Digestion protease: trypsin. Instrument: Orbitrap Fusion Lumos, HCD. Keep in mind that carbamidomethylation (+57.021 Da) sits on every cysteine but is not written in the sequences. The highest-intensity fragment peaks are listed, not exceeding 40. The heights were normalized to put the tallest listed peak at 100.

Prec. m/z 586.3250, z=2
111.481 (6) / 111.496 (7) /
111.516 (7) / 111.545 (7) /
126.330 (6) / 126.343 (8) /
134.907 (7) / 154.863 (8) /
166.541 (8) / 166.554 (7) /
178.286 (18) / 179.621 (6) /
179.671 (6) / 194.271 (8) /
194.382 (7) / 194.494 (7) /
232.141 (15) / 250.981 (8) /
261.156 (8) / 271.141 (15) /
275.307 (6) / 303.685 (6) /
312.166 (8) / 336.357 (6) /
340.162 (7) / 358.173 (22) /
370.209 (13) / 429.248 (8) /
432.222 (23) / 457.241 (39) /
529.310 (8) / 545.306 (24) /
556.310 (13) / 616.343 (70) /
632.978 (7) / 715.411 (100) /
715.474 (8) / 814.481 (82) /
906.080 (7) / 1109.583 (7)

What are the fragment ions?
232.14 (y2) | 340.16 (b2-H2O) | 358.17 (b2) | 429.25 (a3) | 432.22 (y4) | 457.24 (b3) | 545.31 (y5) | 556.31 (b4) | 616.34 (y6) | 715.41 (y7) | 814.48 (y8)

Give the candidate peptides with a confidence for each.
DK(gg)VVALAEGR
Confidence in the match: 0.99
Other possibilities: none close

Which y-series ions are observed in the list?
y2, y4, y5, y6, y7 and y8.

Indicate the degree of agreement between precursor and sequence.
Calculation gives m/z 586.3251, hence an error of -0.2 ppm.

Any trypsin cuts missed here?
No missed sites.